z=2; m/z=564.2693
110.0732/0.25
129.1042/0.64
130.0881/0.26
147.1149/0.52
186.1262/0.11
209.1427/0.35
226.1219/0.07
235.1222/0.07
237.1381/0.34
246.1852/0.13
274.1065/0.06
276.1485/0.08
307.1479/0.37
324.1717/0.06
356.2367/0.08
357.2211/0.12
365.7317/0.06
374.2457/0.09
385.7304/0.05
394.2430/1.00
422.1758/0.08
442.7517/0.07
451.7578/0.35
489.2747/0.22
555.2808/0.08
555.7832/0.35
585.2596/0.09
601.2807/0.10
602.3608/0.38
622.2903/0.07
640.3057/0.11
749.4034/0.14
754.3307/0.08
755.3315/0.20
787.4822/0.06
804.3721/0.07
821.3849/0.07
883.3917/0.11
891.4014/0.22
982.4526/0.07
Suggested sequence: HVSPIGDN[Deamidated]C[Carbamidomethyl]K
Assignment confidence: high, 99%
Molecular formula: C46H74N14O17S
Precursor mass error: +14.5 ppm
Matched intensity: 42%
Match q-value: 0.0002
Residues whose order the peaks leave open: H1-V2, P4-D7
Matched peaks:
110.0732/0.25 imm H
129.1042/0.64 y1-H2O
130.0881/0.26 y1-NH3
147.1149/0.52 y1
186.1262/0.11 none
209.1427/0.35 a2
226.1219/0.07 none
235.1222/0.07 none
237.1381/0.34 b2
246.1852/0.13 none
274.1065/0.06 none
276.1485/0.08 none
307.1479/0.37 y2
324.1717/0.06 b3
356.2367/0.08 none
357.2211/0.12 none
365.7317/0.06 none
374.2457/0.09 none
385.7304/0.05 none
394.2430/1.00 none
422.1758/0.08 y3
442.7517/0.07 none
451.7578/0.35 none
489.2747/0.22 none
555.2808/0.08 none
555.7832/0.35 none
585.2596/0.09 none
601.2807/0.10 none
602.3608/0.38 none
622.2903/0.07 none
640.3057/0.11 none
749.4034/0.14 none
754.3307/0.08 none
755.3315/0.20 none
787.4822/0.06 none
804.3721/0.07 y7
821.3849/0.07 b8
883.3917/0.11 none
891.4014/0.22 y8
982.4526/0.07 none

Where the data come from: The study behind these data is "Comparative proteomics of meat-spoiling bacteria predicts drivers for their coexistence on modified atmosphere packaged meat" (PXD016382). Conditions of this sample: material: bacterial cells; medium: meat simulation medium; time: exponential growth phase. The protein sample was treated with trypsin for digestion. The measurements used Q Exactive HF-X as the mass spectrometer and HCD for fragmentation.